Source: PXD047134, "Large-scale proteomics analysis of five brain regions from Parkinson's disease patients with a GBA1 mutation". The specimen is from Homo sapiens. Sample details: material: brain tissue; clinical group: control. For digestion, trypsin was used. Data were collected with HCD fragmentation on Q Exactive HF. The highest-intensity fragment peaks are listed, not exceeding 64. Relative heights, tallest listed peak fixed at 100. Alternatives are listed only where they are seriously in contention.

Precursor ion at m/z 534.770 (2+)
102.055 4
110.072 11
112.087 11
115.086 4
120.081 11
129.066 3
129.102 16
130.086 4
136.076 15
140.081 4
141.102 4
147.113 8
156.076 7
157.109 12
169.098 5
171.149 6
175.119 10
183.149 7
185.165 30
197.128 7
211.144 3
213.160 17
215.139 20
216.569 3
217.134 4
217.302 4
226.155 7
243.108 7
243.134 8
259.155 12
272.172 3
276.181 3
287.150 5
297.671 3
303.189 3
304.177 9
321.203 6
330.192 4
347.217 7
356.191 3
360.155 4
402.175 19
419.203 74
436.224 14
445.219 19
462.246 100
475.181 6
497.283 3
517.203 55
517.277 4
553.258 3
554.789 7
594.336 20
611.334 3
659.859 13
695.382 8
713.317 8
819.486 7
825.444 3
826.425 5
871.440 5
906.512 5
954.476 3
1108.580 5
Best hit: ELINNELSH (confidence 60%)
What each peak is:
| m/z | ion |
|---|---|
| 215.139 | a2 |
| 110.072 | immonium H |
| 243.134 | b2 |
| 713.317 | y6 |
| 156.076 | y1 |
| 243.108 | y2 |
| 826.425 | b7 |
| 102.055 | a1 |
| 356.191 | y3 |